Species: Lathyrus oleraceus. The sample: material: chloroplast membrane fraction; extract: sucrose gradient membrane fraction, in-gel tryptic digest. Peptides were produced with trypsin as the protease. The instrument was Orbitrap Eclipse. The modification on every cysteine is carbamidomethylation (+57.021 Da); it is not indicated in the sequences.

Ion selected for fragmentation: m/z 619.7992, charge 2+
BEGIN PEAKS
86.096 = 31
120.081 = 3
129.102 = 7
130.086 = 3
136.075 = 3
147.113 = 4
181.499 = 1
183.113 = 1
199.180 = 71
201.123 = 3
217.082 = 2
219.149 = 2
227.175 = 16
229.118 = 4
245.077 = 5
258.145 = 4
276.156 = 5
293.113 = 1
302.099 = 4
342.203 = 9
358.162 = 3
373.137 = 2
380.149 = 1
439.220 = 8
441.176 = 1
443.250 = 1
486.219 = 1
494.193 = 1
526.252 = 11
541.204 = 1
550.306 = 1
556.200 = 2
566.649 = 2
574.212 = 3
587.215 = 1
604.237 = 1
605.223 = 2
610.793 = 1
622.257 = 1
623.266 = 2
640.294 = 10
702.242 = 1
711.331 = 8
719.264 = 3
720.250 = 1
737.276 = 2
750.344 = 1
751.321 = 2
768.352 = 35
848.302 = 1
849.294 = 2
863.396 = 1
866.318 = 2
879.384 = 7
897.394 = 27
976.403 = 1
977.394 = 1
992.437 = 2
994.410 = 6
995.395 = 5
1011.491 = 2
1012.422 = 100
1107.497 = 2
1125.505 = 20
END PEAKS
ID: ILDEGANSYEK
Assignment confidence: very high
Modified residues: none; Molecular formula: C53H83N13O21; Theoretical neutral mass: 1237.5826 Da; Precursor error: +1.0 ppm; Backbone bonds with an ion: 10 of 10; Protein match: ATP-dependent Clp protease proteolytic subunit (KIW84_065795, A0A9D5AAQ2); Residues: 331-341; Protein's organism: Pisum sativum; Measured neutral mass: 1237.584 Da
What each peak is: imm L/I = 86.096 | y1-H2O = 129.102 | y1-NH3 = 130.086 | imm Y = 136.075 | y1 = 147.113 | a2 = 199.180 | int LD-CO = 201.123 | int DE-CO = 217.082 | b2 = 227.175 | int LD = 229.118 | int DE = 245.077 | y2-H2O = 258.145 | y2 = 276.156 | int YE = 293.113 | int DEG = 302.099 | b3 = 342.203 | int LDE = 358.162 | int DEGA = 373.137 | y3 = 439.220 | y4 = 526.252 | parent-H2O^2 = 610.793 | y5-NH3 = 623.266 | y5 = 640.294 | y6 = 711.331 | y7-H2O = 750.344 | y7-NH3 = 751.321 | y7 = 768.352 | y8-H2O = 879.384 | y8 = 897.394 | y9-H2O = 994.410 | y9-NH3 = 995.395 | y9 = 1012.422 | y10-H2O = 1107.497 | y10 = 1125.505